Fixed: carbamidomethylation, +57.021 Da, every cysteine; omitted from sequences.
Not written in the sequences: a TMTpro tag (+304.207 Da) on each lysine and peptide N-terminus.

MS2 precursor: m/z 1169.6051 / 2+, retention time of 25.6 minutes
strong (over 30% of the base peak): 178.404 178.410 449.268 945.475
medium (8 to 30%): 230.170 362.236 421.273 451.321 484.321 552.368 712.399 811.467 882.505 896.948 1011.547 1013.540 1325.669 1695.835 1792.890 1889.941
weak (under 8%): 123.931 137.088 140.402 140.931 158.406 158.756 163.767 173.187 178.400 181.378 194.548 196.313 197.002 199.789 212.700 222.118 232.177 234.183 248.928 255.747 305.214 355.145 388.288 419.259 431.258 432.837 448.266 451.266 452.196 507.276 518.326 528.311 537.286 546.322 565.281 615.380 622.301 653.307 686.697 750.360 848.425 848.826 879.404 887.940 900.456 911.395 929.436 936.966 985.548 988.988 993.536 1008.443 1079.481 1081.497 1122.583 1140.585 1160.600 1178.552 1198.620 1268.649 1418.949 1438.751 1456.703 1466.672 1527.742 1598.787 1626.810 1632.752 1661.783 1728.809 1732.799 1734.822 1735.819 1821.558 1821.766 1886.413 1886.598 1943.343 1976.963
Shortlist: {"GSPPPCLGQEEAVCTK": "99%"}
Modified residues: only the fixed ones
Formula: C87[13C]14H166N22[15N]4O32S2
Precursor error: +0.1 ppm
Bonds covered: 15 of 15
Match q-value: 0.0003
From protein: A-kinase anchor protein 12 (AKAP12, Q02952)
Protein positions: 1394-1409
Protein's organism: Homo sapiens
Neutral mass: 2337.196 Da
Order not shown by the fragments: none
Annotated peaks: 451.321: y1 | 552.368: y2 | 712.399: y3 | 811.467: y4 | 882.505: y5 | 1011.547: y6 | 1140.585: y7 | 1268.649: y8 | 1325.669: y9 | 1438.751: y10 | 1598.787: y11 | 1695.835: y12 | 848.425: y12++ | 1792.890: y13 | 896.948: y13++ | 1889.941: y14 | 945.475: y14++ | 1976.963: y15 | 988.988: y15++ | 362.236: b1 | 449.268: b2 | 546.322: b3 | 900.456: b6 | 1013.540: b7 | 1198.620: b9 | 1456.703: b11 | 1527.742: b12 | 1626.810: b13 | 993.536: y6-H2O | 1122.583: y7-H2O | 887.940: y13-H2O++ | 936.966: y14-NH3++ | 431.258: b2-H2O | 528.311: b3-H2O | 421.273: a2 | 518.326: a3 | 985.548: a7 | 1160.600: precursor-H2O++ | 355.145: internal PPC | 452.196: internal PPPC | 565.281: internal PPPCL | 622.301: internal PPPCLG | 653.307: internal PPCLGQ | 305.214: cleaved tag

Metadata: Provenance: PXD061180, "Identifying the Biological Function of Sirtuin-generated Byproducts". Sample from Homo sapiens. Proteins were subjected to digestion with trypsin. Mass spectrometer Orbitrap Fusion Lumos, fragmentation HCD.